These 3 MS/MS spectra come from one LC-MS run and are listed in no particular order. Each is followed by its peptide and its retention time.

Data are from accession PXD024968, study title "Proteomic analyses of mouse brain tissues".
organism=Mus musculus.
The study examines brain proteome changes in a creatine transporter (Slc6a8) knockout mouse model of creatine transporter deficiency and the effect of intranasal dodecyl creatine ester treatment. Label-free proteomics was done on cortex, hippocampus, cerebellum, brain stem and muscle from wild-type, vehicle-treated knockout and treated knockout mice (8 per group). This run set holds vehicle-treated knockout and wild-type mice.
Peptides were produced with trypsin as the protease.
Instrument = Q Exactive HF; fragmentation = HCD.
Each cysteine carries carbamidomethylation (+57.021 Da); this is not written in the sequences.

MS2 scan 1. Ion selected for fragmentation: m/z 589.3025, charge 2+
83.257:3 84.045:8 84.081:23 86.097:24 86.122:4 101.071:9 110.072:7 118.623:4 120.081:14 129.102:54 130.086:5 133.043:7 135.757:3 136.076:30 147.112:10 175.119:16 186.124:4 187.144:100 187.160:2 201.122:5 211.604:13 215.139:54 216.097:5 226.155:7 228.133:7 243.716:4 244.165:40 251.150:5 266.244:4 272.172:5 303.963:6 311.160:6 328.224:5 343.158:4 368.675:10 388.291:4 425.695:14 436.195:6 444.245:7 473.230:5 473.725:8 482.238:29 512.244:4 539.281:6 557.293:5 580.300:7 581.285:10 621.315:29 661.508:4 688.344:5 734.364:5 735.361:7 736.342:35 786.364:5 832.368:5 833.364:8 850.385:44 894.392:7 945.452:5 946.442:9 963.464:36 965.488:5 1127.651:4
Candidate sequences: {"TILNN(+0.98)GKTCR": "99%"}
Peak assignments:
| m/z | ion |
|---|---|
| 187.144 | a2+ |
| 215.139 | b2+ |
| 850.385 | y7+ |
| 963.464 | y8+ |
| 736.342 | y6+ |
| 482.238 | y8++ |
| 621.315 | y5+ |
| 86.097 | Imm-L/I |
| 84.081 | Imm-K-NH3 |
| 175.119 | y1+ |
| 425.695 | y7++ |
| 368.675 | y6++ |
| 946.442 | y8-NH3+ |
| 473.725 | y8-NH3++ |
| 833.364 | y7-NH3+ |
| 580.300 | precursor-H2O++ |
| 133.043 | Imm-C(cam) |
| 228.133 | LN internal |
| 311.160 | y5++ |
| 436.195 | y3+ |
| 539.281 | b5-H2O+ |
| 832.368 | y7-H2O+ |
| 557.293 | b5+ |
| 945.452 | y8-H2O+ |
| 328.224 | b3+ |
| 473.230 | y8-H2O++ |
| 186.124 | GK internal |
Retention time: 15.9 min

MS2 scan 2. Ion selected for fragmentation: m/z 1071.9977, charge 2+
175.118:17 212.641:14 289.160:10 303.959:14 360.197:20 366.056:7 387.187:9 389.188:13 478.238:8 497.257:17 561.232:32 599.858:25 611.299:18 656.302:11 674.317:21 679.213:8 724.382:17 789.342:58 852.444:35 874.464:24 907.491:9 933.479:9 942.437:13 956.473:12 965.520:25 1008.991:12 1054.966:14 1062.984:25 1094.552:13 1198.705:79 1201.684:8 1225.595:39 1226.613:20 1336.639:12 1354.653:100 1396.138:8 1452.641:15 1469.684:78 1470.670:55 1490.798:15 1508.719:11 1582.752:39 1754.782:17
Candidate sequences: {"KMEGDLN(+0.98)EMEIQLNHANR": "99%"}
Peak assignments:
| m/z | ion |
|---|---|
| 1354.653 | y11+ |
| 1469.684 | y12+ |
| 789.342 | b7+ |
| 1582.752 | y13+ |
| 1225.595 | y10+ |
| 852.444 | y7+ |
| 561.232 | b5+ |
| 1062.984 | precursor-H2O++ |
| 965.520 | y8+ |
| 674.317 | b6+ |
| 360.197 | y3+ |
| 611.299 | y5+ |
| 175.118 | y1+ |
| 1754.782 | y15+ |
| 724.382 | y6+ |
| 497.257 | y4+ |
| 1452.641 | y12-NH3+ |
| 1094.552 | y9+ |
| 389.188 | b3+ |
| 942.437 | y16++ |
| 1336.639 | y11-H2O+ |
| 656.302 | b6-H2O+ |
| 289.160 | y2+ |
Retention time: 41.1 min

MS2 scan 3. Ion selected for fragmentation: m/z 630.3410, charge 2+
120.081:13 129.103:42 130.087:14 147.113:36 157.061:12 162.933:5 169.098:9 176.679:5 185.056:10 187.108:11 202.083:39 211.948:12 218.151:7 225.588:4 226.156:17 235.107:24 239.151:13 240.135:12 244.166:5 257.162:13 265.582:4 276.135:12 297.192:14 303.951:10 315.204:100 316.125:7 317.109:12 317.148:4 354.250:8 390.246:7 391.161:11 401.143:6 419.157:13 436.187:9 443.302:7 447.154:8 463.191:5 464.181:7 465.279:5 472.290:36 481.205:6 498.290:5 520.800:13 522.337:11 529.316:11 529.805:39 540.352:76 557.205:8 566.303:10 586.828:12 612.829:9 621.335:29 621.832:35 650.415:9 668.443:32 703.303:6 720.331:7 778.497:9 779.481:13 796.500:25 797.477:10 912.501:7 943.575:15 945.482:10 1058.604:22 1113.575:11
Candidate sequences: {"SNN(+0.98)FQKPKPAK": "99%"}
Peak assignments:
| m/z | ion |
|---|---|
| 315.204 | y3+ |
| 540.352 | y5+ |
| 129.103 | y1-H2O+ |
| 202.083 | b2+ |
| 529.805 | y9++ |
| 472.290 | y8++ |
| 147.113 | y1+ |
| 621.832 | precursor-NH3++ |
| 668.443 | y6+ |
| 621.335 | precursor-H2O++ |
| 796.500 | y7+ |
| 1058.604 | y9+ |
| 226.156 | KP internal |
| 943.575 | y8+ |
| 130.087 | y1-NH3+ |
| 297.192 | y3-H2O+ |
| 120.081 | Imm-F |
| 779.481 | y7-NH3+ |
| 257.162 | QK internal |
| 317.109 | b3+ |
| 586.828 | y10++ |
| 276.135 | FQ internal |
| 1113.575 | b10+ |
| 391.161 | N(+0.98)FQ internal |
| 185.056 | b2-NH3+ |
| 945.482 | b8+ |
| 169.098 | PA internal |
| 436.187 | a4+ |
| 354.250 | KPK internal |
| 447.154 | b4-NH3+ |
| 443.302 | y4+ |
| 390.246 | y7-NH3++ |
| 464.181 | b4+ |
| 720.331 | b6+ |
| 218.151 | y2+ |
| 703.303 | b6-NH3+ |
Retention time: 9.1 min